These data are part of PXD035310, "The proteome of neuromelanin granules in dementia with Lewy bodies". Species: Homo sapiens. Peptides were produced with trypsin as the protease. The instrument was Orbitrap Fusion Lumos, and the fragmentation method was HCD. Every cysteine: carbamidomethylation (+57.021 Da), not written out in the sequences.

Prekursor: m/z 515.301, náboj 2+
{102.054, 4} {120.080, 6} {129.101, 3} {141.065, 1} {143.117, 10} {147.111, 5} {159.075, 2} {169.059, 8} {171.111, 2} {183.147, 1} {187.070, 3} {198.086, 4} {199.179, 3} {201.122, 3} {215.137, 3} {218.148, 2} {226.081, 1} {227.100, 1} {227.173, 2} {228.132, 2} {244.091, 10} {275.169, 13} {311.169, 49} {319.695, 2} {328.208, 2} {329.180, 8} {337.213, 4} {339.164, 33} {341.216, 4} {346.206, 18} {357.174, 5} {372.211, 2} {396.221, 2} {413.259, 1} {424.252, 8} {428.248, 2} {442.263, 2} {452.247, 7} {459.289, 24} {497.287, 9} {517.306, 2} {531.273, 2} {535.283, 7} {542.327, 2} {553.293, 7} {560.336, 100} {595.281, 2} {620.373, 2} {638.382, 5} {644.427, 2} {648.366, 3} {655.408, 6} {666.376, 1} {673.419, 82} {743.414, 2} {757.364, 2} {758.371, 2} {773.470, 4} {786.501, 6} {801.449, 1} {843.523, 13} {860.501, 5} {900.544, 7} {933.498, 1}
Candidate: EGGLLTLAGAK, 99%
Elemental formula: C45H80N12O15
Monoisotopic mass: 1028.5866 Da
Explained intensity: 75%
Bond coverage: 10 of 10
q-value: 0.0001
Source protein: Dihydropteridine reductase (QDPR, P09417)
Location: 128-138
Protein's organism: Homo sapiens
Order not fixed by the main ion series: none
Fragment matches: 147.111 (y1), 218.148 (y2), 275.169 (y3), 346.206 (y4), 459.289 (y5), 560.336 (y6), 673.419 (y7), 337.213 (y7 2+), 786.501 (y8), 843.523 (y9), 900.544 (y10), 187.070 (b2), 244.091 (b3), 357.174 (b4), 129.101 (y1-H2O), 201.122 (y2-NH3), 329.180 (y4-NH3), 442.263 (y5-NH3), 542.327 (y6-H2O), 655.408 (y7-H2O), 328.208 (y7-H2O 2+), 413.259 (y9-H2O 2+), 169.059 (b2-H2O), 226.081 (b3-H2O), 339.164 (b4-H2O), 452.247 (b5-H2O), 553.293 (b6-H2O), 666.376 (b7-H2O), 102.054 (a1), 159.075 (a2), 143.117 (internal GL-CO), 171.111 (internal GL), 199.179 (internal LL-CO), 215.137 (internal LT), 227.173 (internal LL), 228.132 (internal GGL)
Probable co-eluting peptide: SKESVPEFPLSPPK/3 at m/z 514.61, with 341.216 (y3), 428.248 (y4), 531.273 (b5), 638.382 (y6), 757.364 (b7)